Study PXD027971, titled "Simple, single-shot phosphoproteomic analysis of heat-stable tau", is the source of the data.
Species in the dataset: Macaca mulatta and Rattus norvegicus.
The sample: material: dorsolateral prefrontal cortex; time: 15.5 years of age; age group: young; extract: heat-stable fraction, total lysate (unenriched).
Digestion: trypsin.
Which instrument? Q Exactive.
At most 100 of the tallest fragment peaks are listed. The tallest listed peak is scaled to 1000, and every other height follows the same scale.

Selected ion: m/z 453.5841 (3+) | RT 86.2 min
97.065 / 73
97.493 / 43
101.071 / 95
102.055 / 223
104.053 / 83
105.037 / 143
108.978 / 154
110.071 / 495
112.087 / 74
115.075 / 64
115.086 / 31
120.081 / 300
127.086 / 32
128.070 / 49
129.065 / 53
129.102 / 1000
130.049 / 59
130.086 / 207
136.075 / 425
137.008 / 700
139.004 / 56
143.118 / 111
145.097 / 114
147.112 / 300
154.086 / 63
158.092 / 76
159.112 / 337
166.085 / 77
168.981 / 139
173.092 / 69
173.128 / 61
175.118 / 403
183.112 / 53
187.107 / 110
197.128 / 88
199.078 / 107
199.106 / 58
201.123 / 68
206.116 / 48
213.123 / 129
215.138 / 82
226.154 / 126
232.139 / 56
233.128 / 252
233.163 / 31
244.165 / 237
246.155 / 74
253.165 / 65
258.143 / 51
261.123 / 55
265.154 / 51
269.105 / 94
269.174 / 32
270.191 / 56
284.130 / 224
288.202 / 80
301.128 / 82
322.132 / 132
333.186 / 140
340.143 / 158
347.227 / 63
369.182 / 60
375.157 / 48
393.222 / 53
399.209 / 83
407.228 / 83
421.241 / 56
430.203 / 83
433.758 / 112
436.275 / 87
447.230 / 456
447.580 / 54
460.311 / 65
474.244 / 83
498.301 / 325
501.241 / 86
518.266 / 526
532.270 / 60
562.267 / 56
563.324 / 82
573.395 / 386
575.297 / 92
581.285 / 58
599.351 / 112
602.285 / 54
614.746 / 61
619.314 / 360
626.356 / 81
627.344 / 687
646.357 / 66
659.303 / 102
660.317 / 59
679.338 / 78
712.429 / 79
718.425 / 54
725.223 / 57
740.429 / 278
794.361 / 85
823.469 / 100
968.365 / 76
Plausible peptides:
1. LRLDQ[Deamidated]LTANSAR [almost certain]
Formula: C56H99N19O20
Calculated mass: 1357.7314 Da
Matched intensity: 29%
Source protein: Glial fibrillary acidic protein (GFAP, A0A1D5QDR4)
Protein positions: 125-136
Precursor neutral mass: 1357.730 Da
Labelled peaks: 112.09 imm. R-NH3, 127.09 b2-NH3 2+, 158.09 y1-NH3, 175.12 y1, 246.16 y2, 253.17 b2-NH3, 270.19 b2, 333.19 y3, 421.24 b7 2+, 430.20 y4-NH3, 447.23 y4, 447.58 parent-H2O 3+, 498.30 b4, 501.24 y5-NH3, 518.27 y5, 599.35 a5, 602.29 y6-NH3, 619.31 y6, 627.34 b5, 712.43 a6, 740.43 b6, 823.47 b7-H2O